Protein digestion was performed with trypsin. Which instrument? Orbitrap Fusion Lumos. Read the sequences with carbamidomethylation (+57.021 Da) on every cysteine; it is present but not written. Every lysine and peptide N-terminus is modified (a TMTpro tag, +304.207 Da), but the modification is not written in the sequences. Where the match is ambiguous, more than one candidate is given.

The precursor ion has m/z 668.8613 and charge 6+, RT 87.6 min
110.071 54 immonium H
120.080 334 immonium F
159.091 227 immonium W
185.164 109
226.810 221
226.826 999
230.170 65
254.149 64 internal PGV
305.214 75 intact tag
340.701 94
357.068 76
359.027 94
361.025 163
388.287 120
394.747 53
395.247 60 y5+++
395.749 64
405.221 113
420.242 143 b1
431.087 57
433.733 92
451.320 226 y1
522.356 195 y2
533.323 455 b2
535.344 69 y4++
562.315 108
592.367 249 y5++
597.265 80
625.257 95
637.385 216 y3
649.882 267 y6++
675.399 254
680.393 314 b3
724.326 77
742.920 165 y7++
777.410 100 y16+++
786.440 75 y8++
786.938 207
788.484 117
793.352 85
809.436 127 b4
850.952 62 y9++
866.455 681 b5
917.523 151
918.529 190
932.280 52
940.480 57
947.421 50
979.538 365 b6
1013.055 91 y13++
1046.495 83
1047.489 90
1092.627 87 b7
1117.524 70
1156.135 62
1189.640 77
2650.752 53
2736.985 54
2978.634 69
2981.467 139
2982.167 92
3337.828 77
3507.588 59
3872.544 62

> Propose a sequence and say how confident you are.
DLFEGLLVSDLDGHPAPGVAESWDNKDAK
Certainty: 99%

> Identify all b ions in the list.
b1, b2, b3, b4, b5, b6 and b7.

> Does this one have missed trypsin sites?
Missed after K26; count 1.